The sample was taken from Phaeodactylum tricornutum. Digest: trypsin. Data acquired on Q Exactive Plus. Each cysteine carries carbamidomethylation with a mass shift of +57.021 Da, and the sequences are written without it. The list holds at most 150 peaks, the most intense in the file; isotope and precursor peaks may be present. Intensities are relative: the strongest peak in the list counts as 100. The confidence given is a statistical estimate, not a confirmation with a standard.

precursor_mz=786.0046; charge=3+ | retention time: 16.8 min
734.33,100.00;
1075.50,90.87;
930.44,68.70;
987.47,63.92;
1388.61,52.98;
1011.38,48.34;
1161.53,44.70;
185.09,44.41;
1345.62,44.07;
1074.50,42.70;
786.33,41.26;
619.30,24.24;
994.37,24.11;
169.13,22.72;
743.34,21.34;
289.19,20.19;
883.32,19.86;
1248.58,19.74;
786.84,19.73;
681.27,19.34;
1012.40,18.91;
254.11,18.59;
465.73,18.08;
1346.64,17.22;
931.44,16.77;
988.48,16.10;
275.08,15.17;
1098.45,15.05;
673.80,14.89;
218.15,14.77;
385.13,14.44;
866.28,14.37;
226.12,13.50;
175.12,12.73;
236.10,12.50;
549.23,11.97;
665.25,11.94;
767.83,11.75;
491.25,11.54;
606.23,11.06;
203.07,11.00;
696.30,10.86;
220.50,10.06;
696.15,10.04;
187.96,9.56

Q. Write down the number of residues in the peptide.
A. The peptide is 22 residues long.

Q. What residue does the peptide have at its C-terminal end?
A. K, lysine.

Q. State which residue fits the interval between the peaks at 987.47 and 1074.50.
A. For a gap of 87.03, the match is serine (S), with residue mass 87.03.

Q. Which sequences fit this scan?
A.
#1 CNKYDSDQPSSSGPVDQSDAAK | 99%

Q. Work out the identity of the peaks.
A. 218.15 y2; 289.19 y3; 491.25 y5; 619.30 y6; 734.33 y7; 930.44 y9; 465.73 y9^2; 987.47 y10; 1074.50 y11; 1161.53 y12; 1248.58 y13; 1345.62 y14; 275.08 b2; 681.27 b5; 883.32 b7; 1011.38 b8; 866.28 b7-17; 994.37 b8-17; 185.09 int PS; 203.07 int DS; 226.12 int QP; 931.44 y9 iso1; 988.48 y10 iso1